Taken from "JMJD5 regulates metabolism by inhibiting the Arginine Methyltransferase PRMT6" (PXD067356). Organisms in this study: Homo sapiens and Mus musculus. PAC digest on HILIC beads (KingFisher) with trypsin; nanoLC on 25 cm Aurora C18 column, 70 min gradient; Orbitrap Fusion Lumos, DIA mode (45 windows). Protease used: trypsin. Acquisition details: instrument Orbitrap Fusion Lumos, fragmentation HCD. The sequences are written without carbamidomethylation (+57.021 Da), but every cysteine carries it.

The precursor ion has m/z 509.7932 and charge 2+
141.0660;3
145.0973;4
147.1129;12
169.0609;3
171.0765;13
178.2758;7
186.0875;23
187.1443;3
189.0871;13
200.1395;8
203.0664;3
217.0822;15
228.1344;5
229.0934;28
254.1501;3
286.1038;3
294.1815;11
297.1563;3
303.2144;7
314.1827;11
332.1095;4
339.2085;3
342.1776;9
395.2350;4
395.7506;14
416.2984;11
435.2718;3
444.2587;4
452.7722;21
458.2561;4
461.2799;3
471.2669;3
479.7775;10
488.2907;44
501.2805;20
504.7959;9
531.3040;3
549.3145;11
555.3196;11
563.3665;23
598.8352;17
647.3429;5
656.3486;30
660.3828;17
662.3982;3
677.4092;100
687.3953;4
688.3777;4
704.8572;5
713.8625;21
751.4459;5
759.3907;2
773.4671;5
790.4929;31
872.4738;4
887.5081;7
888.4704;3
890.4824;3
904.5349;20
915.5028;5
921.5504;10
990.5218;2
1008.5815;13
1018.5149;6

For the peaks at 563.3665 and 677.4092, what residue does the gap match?
The residue matching the gap of 114.0427 is asparagine (N), residue mass 114.0429.

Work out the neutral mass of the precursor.
It comes to 1017.572 Da, via (m/z − 1.00728) × 2.

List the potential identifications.
(+43.01)-ANINFLRK
Match probability: 0.85
Close rivals: something unlisted (prob. 0.15)

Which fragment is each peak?
147.1129 -> y1, 200.1395 -> NI-CO internal, 228.1344 -> NI internal, 229.0934 -> b2, 303.2144 -> y2, 314.1827 -> a3, 339.2085 -> y5²⁺, 342.1776 -> b3, 395.7506 -> y6²⁺, 416.2984 -> y3, 444.2587 -> y7-NH3²⁺, 452.7722 -> y7²⁺, 488.2907 -> INFL internal, 501.2805 -> p-NH3²⁺, 531.3040 -> NFLR internal, 563.3665 -> y4, 660.3828 -> y5-NH3, 677.4092 -> y5, 773.4671 -> y6-NH3, 790.4929 -> y6, 872.4738 -> b7, 887.5081 -> y7-NH3, 904.5349 -> y7

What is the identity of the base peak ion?
Ion: y5. m/z: 677.4092. Corresponds to the last 5 residues (NFLRK), charge 1+.